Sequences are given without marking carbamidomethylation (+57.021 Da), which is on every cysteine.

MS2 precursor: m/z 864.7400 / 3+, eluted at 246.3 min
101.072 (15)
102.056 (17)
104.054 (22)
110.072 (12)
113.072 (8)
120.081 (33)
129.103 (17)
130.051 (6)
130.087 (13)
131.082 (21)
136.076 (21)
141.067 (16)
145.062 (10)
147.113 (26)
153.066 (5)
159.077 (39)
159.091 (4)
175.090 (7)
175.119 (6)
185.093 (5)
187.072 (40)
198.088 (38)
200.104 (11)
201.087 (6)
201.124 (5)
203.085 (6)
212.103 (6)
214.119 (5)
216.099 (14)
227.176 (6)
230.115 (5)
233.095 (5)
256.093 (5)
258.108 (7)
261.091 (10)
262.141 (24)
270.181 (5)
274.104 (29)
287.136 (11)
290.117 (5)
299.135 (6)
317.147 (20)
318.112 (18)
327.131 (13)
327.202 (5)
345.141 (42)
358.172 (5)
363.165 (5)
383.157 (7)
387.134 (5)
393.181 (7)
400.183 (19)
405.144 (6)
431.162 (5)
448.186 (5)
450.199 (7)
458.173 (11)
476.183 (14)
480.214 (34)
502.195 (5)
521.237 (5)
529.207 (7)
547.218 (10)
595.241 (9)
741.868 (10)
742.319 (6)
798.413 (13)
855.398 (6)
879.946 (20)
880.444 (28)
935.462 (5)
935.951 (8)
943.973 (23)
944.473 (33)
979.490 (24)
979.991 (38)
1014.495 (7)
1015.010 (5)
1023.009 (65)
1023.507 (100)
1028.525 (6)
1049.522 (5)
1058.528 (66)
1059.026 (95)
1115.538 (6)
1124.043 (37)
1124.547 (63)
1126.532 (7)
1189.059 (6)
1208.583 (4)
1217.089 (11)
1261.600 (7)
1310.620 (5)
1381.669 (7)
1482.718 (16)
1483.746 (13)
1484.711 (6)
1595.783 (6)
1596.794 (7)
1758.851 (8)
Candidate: ASGEMASAQYITAALRDLFDSMDK isolated at M+1
How sure: fairly high, 85%
PTMs: none
Bonds covered: 19 of 23
From protein: Ubiquitin carboxyl-terminal hydrolase 14 (USP14, P54578)
Precursor neutral mass: 2591.198 Da (M+1 peak)
Order not shown by the fragments: A1-S2, A13-L15, R16-D17
What each peak is: imm. Q at 101.072 | imm. E at 102.056 | imm. M at 104.054 | imm. F at 120.081 | y(1)-H2O at 129.103 | y(1)-NH3 at 130.087 | a(2) at 131.082 | imm. Y at 136.076 | b(2)-H2O at 141.067 | internal SG at 145.062 | y(1) at 147.113 | b(2) at 159.077 | internal MA-CO at 175.090 | internal GE at 187.072 | b(3)-H2O at 198.088 | internal AQ at 200.104 | internal MA at 203.085 | internal ASA-H2O at 212.103 | b(3) at 216.099 | internal ASA at 230.115 | internal EM-CO at 233.095 | internal SGE-H2O at 256.093 | internal EM at 261.091 | y(2) at 262.141 | internal SGE at 274.104 | internal SAQ at 287.136 | internal MAS at 290.117 | a(4) at 317.147 | internal GEM at 318.112 | b(4)-H2O at 327.131 | b(4) at 345.141 | internal ASAQ at 358.172 | internal AQY at 363.165 | y(3) at 393.181 | internal SGEM at 405.144 | a(5) at 448.186 | internal SAQY at 450.199 | b(5)-H2O at 458.173 | b(5) at 476.183 | y(4) at 480.214 | b(6)-H2O at 529.207 | b(6) at 547.218 | y(5) at 595.241 | y(13)^2 at 741.868 | y(6) at 742.319 | y(14)^2 at 798.413 | y(7) at 855.398 | y(15)^2 at 879.946 | y(15)^2 13C at 880.444 | y(16)-NH3^2 at 935.462 | y(16)^2 at 943.973 | y(16)^2 13C at 944.473 | y(17)^2 at 979.490 | y(17)^2 13C at 979.991 | y(18)-NH3^2 at 1014.495 | y(18)^2 at 1023.009 | y(18)^2 13C at 1023.507 | y(19)-H2O^2 at 1049.522 | y(19)^2 at 1058.528 | y(19)^2 13C at 1059.026 | y(20)-NH3^2 at 1115.538 | y(20)^2 at 1124.043 | y(20)^2 13C at 1124.547 | y(9) at 1126.532 | y(22)-NH3^2 at 1208.583 | y(22)^2 at 1217.089 | y(12) at 1381.669 | y(13) at 1482.718

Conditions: Biological source: Homo sapiens. Recorded for this sample: material: cells; extract: HLA class I bound peptides (immunoprecipitation); fraction: SCX fraction 3. Acquired with HCD fragmentation.